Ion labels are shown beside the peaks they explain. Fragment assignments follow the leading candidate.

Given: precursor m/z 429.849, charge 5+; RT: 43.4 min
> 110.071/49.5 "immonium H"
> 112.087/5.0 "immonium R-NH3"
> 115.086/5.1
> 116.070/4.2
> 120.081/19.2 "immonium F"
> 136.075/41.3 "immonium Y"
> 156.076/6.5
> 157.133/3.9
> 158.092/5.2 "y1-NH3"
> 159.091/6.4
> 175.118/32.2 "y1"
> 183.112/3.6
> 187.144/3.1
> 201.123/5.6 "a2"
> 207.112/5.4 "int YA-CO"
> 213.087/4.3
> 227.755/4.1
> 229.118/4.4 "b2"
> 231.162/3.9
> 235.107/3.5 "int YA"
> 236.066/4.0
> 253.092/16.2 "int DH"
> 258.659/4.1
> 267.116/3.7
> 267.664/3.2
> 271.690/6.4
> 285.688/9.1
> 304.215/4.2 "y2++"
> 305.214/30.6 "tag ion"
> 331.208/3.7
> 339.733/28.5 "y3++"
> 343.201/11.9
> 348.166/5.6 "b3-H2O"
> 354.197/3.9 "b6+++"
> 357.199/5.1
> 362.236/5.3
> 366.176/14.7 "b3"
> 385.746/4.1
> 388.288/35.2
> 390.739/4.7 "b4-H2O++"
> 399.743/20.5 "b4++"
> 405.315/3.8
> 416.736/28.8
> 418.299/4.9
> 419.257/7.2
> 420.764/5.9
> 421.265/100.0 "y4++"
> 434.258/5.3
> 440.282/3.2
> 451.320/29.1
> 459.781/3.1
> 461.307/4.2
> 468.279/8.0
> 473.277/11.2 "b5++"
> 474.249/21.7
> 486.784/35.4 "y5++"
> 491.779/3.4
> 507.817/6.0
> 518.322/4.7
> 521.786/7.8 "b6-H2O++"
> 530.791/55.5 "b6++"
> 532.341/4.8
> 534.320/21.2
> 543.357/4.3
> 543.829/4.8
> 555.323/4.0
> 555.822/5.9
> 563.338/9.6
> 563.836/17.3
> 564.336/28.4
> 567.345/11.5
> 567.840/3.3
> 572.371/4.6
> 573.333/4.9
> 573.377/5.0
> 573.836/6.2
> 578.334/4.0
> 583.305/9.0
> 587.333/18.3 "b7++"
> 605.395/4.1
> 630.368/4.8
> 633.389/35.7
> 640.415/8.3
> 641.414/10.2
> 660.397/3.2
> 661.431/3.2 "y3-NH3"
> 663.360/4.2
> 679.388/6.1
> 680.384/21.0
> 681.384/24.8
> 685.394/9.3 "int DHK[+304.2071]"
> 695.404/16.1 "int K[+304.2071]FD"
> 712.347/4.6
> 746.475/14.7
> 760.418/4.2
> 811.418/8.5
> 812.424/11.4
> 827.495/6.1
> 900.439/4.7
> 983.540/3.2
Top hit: LDHK[+304.2071]FDLMYAK[+304.2071]R
Assignment confidence: 0.99
Modified residues: a TMTpro tag on K4 and a TMTpro tag on K11 | Elemental formula: C86[13C]14H159N21[15N]4O24S | Calculated monoisotopic mass: 2144.2062 Da | Intensity explained: 48% | Backbone bonds with an ion: 10 of 11 | Precursor neutral mass: 2144.209 Da | Order taken from the database: L1-D2

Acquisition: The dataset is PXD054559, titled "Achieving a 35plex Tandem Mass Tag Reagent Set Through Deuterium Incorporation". The origin of the sample is Homo sapiens. The sample: material: cells. Protease: trypsin. Fragmentation | HCD.